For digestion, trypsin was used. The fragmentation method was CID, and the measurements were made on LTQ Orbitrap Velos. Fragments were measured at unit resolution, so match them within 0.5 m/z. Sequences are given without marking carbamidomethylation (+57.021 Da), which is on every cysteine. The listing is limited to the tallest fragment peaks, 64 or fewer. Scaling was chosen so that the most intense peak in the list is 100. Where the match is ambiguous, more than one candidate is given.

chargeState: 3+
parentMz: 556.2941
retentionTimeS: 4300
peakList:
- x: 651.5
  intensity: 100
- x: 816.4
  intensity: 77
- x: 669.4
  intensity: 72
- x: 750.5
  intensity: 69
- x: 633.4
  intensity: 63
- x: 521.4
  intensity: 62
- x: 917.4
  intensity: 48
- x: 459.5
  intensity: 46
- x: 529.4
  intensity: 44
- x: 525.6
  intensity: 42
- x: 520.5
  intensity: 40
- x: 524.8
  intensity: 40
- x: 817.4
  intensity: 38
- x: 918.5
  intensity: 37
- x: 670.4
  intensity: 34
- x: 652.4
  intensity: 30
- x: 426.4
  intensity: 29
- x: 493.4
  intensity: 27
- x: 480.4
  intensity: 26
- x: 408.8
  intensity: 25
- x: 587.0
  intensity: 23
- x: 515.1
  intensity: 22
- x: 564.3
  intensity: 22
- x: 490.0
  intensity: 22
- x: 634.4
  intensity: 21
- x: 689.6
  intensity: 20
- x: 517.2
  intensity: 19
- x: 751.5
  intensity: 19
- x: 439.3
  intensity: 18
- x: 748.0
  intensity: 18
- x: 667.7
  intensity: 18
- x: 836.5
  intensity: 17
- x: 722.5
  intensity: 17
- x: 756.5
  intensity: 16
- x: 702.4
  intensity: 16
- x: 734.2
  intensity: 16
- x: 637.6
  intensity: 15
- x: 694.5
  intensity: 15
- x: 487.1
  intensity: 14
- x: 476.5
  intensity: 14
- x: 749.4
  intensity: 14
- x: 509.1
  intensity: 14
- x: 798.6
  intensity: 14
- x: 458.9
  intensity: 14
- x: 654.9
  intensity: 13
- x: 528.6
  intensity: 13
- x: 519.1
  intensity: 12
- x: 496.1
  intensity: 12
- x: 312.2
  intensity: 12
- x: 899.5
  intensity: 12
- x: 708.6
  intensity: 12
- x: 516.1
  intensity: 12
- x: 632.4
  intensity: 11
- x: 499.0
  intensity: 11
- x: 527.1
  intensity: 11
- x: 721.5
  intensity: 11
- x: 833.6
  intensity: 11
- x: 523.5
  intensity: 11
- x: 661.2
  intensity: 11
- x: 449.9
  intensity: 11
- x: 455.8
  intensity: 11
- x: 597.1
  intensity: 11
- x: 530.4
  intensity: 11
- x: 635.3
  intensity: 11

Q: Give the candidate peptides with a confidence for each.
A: VR(+10.01)GAVASVTFDDFHK(+8.01) (very strong, 99%)

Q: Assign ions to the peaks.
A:
m/z 651.5: b7
m/z 816.4: y6
m/z 669.4: y5
m/z 750.5: b8
m/z 917.4: y7
m/z 459.5: y7^2
m/z 817.4: y6 M+1
m/z 670.4: y5 M+1
m/z 652.4: b7 M+1
m/z 426.4: b9^2
m/z 493.4: b5
m/z 564.3: b6
m/z 751.5: b8 M+1
m/z 439.3: y3
m/z 637.6: y11^2

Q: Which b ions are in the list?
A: b5, b6, b7, b8 and b9.

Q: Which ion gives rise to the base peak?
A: That's b7 at m/z 651.5, in other words the first 7 residues (VRGAVAS), charge 1+.

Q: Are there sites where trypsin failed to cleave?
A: No, none.

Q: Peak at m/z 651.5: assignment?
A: Peak m/z 651.5 -> b7: the first 7 residues (VRGAVAS), charge 1+.